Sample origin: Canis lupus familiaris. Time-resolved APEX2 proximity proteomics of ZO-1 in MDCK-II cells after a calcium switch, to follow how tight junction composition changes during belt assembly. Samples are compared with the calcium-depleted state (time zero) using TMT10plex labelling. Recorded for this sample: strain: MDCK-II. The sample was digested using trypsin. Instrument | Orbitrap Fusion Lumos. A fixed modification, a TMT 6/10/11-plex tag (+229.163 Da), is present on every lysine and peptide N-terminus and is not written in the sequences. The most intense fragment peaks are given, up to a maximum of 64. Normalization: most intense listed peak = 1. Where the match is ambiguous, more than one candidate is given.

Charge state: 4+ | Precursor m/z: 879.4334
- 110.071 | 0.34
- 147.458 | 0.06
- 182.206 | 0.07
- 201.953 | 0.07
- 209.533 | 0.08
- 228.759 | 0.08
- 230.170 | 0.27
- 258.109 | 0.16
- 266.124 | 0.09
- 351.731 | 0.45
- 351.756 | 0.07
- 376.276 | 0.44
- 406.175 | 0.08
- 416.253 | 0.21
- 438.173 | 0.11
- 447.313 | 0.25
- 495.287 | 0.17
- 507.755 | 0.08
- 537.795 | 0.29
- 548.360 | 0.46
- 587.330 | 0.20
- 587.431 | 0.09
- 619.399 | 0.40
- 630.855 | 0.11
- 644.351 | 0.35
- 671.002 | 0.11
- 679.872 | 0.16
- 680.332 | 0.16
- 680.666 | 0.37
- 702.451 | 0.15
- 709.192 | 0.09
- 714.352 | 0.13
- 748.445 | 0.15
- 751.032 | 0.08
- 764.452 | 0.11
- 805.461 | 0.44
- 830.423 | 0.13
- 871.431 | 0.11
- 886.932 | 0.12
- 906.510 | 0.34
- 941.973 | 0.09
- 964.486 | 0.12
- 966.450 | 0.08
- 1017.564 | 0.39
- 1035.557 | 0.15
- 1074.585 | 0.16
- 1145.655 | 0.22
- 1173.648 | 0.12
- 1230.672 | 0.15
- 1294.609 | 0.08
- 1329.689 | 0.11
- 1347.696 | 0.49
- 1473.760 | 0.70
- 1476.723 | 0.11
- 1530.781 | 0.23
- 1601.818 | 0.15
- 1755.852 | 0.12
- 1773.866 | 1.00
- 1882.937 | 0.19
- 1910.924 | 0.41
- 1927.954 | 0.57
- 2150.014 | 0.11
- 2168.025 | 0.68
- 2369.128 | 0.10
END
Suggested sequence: KDEGEGVGGADGAGDHQEPSQETGEATAK (confidence 99%)
Modified residues: only the fixed ones; Monoisotopic mass: 3513.7064 Da; Share of listed intensity explained: 80%; Bonds covered: 24 of 28; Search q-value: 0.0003; Measured neutral mass: 3513.704 Da
Peak annotations:
110.071	imm. H
230.170	cleaved tag
258.109	int. QE
266.124	int. HQ
351.731	b(2) 2+
376.276	y(1)
416.253	b(3) 2+
438.173	int. GDHQ
447.313	y(2)
537.795	b(6) 2+
548.360	y(3)
587.330	b(7) 2+
587.431	b(1)
619.399	y(4)
644.351	b(9) 2+
679.872	b(10) 2+
680.332	b(17) 3+
680.666	b(17) 3+ isotope
702.451	b(2)
748.445	y(5)
805.461	y(6)
871.431	y(14) 2+
906.510	y(7)
1017.564	b(5)
1035.557	y(8)
1074.585	b(6)
1145.655	a(7)
1173.648	b(7)
1230.672	b(8)
1329.689	y(11)-H2O
1347.696	y(11)
1473.760	b(11)
1530.781	b(12)
1601.818	b(13)
1755.852	b(15)-H2O
1773.866	b(15)
1882.937	a(16)
1910.924	b(16)
2150.014	b(18)-H2O
2168.025	b(18)